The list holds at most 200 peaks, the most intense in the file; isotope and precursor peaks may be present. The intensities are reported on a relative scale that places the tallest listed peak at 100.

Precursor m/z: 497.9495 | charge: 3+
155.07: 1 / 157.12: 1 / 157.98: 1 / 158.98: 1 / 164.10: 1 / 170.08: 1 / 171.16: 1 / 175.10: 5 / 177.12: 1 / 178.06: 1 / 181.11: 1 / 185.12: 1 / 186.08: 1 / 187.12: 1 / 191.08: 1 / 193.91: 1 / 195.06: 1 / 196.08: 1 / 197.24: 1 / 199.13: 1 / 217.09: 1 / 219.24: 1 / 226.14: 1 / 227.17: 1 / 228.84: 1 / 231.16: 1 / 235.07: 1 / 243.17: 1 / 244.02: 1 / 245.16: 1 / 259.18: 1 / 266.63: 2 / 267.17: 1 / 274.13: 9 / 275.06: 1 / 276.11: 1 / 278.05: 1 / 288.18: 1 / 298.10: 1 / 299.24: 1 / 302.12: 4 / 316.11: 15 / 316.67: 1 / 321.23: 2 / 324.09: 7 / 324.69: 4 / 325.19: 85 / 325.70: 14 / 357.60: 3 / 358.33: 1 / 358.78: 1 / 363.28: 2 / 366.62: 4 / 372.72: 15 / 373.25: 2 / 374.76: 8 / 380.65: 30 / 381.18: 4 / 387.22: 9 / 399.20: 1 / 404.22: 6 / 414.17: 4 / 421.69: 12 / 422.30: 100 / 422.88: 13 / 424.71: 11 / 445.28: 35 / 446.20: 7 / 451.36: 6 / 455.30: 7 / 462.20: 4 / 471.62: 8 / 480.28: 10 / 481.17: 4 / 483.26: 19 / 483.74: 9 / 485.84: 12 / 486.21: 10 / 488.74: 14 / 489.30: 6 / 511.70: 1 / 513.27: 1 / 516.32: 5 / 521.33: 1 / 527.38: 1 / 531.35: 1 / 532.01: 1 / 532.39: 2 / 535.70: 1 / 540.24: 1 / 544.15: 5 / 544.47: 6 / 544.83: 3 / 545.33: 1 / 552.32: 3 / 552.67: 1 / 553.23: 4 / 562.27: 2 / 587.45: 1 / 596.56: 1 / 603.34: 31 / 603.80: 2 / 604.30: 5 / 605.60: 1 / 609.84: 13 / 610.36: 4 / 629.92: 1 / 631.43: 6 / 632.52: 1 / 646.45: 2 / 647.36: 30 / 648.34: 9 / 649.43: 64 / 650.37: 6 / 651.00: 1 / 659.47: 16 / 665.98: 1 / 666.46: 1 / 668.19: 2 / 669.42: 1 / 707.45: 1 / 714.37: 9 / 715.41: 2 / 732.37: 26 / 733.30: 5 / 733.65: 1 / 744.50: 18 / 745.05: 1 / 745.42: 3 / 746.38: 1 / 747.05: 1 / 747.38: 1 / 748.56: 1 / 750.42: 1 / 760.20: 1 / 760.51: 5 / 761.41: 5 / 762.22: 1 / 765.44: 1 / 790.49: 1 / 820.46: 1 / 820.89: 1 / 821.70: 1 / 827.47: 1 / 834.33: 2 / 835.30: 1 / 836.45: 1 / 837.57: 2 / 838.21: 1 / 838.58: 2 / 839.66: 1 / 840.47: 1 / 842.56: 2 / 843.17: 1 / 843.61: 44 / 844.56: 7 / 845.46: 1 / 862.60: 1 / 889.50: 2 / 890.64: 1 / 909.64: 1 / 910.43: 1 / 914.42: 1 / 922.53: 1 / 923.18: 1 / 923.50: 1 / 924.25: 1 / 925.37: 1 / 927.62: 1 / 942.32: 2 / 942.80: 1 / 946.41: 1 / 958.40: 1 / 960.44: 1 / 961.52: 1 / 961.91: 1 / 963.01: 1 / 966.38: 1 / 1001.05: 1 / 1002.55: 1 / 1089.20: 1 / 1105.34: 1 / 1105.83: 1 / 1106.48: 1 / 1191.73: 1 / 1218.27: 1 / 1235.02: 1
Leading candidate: [TMTpro]-VQDLESELVR (0.99)
PTMs: a TMTpro tag on the N-terminus
Formula: C58[13C]7H111N15[15N]2O22
Matched intensity: 26%
Precursor neutral mass: 1490.827 Da
Stretches of unproven order: none
Fragment assignments: 445.28 b5²⁺; 603.34 y5; 647.36 b3; 732.37 y6; 659.47 b9²⁺; 488.74 b6²⁺; 609.84 b8²⁺; 274.13 y2; 648.34 b3 M+1; 714.37 y6-H2O; 387.22 y3; 404.22 b1; 760.51 b4; 175.10 y1; 733.30 y6 M+1; 516.32 y4; 553.23 b7²⁺; 366.62 y6²⁺; 302.12 y5²⁺; 532.39 b2; 715.41 y6-H2O M+1

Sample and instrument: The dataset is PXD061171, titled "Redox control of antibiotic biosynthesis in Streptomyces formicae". Source organism: Streptomyces formicae. Recorded for this sample: material: whole-cell biomass; medium: SFM agar; time: 5 days growth. Enzyme: trypsin. Data were collected with CID fragmentation on Orbitrap Eclipse. The fragment scans are low resolution (about ±0.5 m/z).